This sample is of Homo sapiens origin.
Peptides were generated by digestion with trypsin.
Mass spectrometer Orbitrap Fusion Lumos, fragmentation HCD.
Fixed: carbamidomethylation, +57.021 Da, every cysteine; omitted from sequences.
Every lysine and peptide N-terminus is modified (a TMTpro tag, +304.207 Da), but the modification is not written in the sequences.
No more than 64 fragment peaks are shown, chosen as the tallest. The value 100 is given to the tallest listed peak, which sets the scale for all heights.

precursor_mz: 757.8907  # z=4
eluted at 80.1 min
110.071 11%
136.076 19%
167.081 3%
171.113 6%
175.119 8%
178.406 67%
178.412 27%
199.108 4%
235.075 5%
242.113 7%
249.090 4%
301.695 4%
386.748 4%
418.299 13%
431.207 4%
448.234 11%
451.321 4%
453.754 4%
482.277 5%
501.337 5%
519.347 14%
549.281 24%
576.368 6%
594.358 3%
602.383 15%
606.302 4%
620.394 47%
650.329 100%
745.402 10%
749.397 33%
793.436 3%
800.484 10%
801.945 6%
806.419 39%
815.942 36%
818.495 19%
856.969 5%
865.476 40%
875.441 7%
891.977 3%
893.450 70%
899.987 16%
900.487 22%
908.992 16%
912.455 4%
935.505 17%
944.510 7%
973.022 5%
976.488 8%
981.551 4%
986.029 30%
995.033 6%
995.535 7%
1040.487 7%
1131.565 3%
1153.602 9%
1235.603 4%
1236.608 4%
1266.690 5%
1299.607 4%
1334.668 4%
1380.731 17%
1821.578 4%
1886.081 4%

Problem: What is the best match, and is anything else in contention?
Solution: LTTPTYGDLNHLVSATM[Oxidation]SGVTTCLR (prob. 99%)

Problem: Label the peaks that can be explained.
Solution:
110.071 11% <imm. H>
136.076 19% <imm. Y>
167.081 3% <n/a>
171.113 6% <internal TP-CO>
175.119 8% <y1>
178.406 67% <n/a>
178.412 27% <n/a>
199.108 4% <internal TP>
235.075 5% <internal M[Oxidation]S>
242.113 7% <n/a>
249.090 4% <internal TM[Oxidation]>
301.695 4% <n/a>
386.748 4% <n/a>
418.299 13% <b1>
431.207 4% <y3-NH3>
448.234 11% <y3>
451.321 4% <n/a>
453.754 4% <n/a>
482.277 5% <n/a>
501.337 5% <b2-H2O>
519.347 14% <b2>
549.281 24% <y4>
576.368 6% <n/a>
594.358 3% <n/a>
602.383 15% <b3-H2O>
606.302 4% <n/a>
620.394 47% <b3>
650.329 100% <y5>
745.402 10% <n/a>
749.397 33% <y6>
793.436 3% <n/a>
800.484 10% <b5-H2O>
801.945 6% <n/a>
806.419 39% <y7>
815.942 36% <b12 2+>
818.495 19% <b5>
856.969 5% <b13-NH3 2+>
865.476 40% <b13 2+>
875.441 7% <y8-H2O>
891.977 3% <n/a>
893.450 70% <y8>
899.987 16% <b14-H2O 2+>
900.487 22% <b14-H2O 2+ 13C>
908.992 16% <b14 2+>
912.455 4% <n/a>
935.505 17% <b15-H2O 2+>
944.510 7% <b15 2+>
973.022 5% <n/a>
976.488 8% <y9-CH4SO>
981.551 4% <b6>
986.029 30% <b16-H2O 2+>
995.033 6% <b16 2+>
995.535 7% <b16 2+ 13C>
1040.487 7% <y9>
1131.565 3% <b19-H2O 2+>
1153.602 9% <b8>
1235.603 4% <y12-CH4SO>
1236.608 4% <y12-CH4SO 13C>
1266.690 5% <b9>
1299.607 4% <y12>
1334.668 4% <y13-CH4SO>
1380.731 17% <b10>
1821.578 4% <n/a>
1886.081 4% <n/a>